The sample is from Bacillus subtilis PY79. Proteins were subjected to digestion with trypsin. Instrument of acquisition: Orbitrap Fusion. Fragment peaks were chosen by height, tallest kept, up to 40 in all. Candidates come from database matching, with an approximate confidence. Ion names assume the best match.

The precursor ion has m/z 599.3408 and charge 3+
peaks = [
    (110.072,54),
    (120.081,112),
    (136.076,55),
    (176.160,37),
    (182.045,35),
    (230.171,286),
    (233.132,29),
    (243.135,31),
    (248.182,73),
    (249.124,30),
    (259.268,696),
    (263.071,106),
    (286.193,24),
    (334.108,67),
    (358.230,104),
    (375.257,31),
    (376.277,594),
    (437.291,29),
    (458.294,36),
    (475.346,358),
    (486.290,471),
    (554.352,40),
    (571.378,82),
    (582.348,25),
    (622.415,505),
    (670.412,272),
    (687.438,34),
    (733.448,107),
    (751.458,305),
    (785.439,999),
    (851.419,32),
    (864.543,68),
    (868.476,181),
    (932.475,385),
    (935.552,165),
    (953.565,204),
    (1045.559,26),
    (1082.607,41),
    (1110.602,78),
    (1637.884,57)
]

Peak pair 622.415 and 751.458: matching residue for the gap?
Gap of 129.043 observed, consistent with residue mass 129.043 for glutamate (E).

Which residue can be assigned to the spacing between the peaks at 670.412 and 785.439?
The separation is 115.027, consistent with aspartate (D) at residue mass 115.027.

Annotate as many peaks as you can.
120.08 imm(F)
230.17 cleaved tag
243.14 internal IE
263.07 internal DM[Oxidation]
334.11 internal ADM[Oxidation]
358.23 b1
376.28 y1
458.29 a2
475.35 y2
486.29 b2
571.38 a3
582.35 b3-NH3
622.42 y3
670.41 b4
733.45 y4-H2O
751.46 y4
785.44 b5
864.54 y5
868.48 b6-CH4SO
932.48 b6
1045.56 b7
1110.60 b8-CH4SO

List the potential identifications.
1. [TMT6plex]-QQLADM[Oxidation]IEFVK[TMT6plex]: 99%

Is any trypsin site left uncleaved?
No missed sites.

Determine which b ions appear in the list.
b1, b2, b4, b5, b6 and b7.